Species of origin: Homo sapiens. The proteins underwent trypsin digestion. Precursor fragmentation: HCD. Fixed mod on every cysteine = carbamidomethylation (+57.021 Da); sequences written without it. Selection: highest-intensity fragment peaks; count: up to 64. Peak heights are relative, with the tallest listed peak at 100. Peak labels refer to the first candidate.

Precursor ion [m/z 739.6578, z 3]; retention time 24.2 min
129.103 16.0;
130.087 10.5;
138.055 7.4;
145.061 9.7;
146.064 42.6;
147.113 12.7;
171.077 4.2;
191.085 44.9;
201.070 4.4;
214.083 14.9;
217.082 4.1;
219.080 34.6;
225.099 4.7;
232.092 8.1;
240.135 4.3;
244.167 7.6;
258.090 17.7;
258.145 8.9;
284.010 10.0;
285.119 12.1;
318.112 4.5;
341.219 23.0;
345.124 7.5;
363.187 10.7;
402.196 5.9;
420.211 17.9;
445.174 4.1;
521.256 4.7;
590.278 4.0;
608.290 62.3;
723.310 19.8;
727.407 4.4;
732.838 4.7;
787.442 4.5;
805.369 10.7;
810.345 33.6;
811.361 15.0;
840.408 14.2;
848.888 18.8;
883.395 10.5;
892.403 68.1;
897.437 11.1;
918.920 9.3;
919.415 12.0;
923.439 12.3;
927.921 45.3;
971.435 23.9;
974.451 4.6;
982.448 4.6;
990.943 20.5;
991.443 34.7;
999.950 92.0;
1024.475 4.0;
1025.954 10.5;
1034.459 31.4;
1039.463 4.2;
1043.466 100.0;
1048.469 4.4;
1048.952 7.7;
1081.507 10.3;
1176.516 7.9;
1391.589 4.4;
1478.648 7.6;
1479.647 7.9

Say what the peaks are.
129.103  y1-H2O
130.087  y1-NH3
145.061  SG internal
147.113  y1
191.085  a2
201.070  b2-H2O
214.083  SGS-H2O internal
217.082  SE internal
219.080  b2
232.092  SGS internal
258.090  b3-H2O
258.145  y2-H2O
345.124  b4-H2O
363.187  y3
402.196  y4-H2O
420.211  y4
521.256  y5
590.278  y6-H2O
608.290  y6
723.310  y7
805.369  y15^2
810.345  y8
848.888  y16^2
883.395  y17-H2O^2
892.403  y17^2
918.920  y18-H2O^2
919.415  y18-NH3^2
923.439  y9
927.921  y18^2
971.435  y19^2
990.943  y20-H2O^2
991.443  y20-NH3^2
999.950  y20^2
1024.475  y10
1034.459  y21-H2O^2
1043.466  y21^2
1081.507  y11

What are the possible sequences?
MSGSASSENREGTLSDSTGSEK (99%)

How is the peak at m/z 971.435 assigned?
That peak, m/z 971.435, is y19^2: the last 19 residues (SASSENREGTLSDSTGSEK), charge 2+.

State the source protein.
Trans-Golgi network integral membrane protein 2 (TGOLN2, O43493), residues 346 to 367.